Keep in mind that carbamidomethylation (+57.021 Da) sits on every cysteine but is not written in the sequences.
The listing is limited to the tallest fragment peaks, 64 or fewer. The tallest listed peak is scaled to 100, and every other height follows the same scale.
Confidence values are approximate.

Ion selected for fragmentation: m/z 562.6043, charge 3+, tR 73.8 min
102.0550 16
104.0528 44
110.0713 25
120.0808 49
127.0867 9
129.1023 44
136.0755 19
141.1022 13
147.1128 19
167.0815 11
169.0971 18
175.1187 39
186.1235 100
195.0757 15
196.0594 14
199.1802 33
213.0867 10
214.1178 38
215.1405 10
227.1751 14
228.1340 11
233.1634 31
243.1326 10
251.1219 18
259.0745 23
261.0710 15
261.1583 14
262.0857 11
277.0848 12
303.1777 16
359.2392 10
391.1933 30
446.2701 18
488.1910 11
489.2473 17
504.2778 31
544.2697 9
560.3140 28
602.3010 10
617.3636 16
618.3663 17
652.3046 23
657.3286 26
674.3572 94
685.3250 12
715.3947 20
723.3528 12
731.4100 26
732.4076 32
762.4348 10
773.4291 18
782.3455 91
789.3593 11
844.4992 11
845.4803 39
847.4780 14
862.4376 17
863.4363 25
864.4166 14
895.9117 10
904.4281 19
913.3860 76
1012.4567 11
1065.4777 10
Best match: YREFADMVNNSALR
Match probability: 99%
Alternatives: -
Molecular formula: C72H112N22O23S
Monoisotopic mass: 1684.7991 Da
Mass error: -4.8 ppm
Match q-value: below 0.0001
What each peak is: y(6) = 674.3572 | b(6) = 782.3455 | b(7) = 913.3860 | imm. F = 120.0808 | imm. M = 104.0528 | y(1) = 175.1187 | y(5) = 560.3140 | y(6)-17 = 657.3286 | imm. Y = 136.0755 | y(4) = 446.2701 | y(7) = 773.4291 | imm. E = 102.0550 | b(8) = 1012.4567 | y(3) = 359.2392

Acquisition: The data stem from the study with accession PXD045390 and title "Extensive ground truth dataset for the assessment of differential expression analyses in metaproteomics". Digestion: trypsin. How were the spectra acquired? On Orbitrap Exploris 480, using HCD.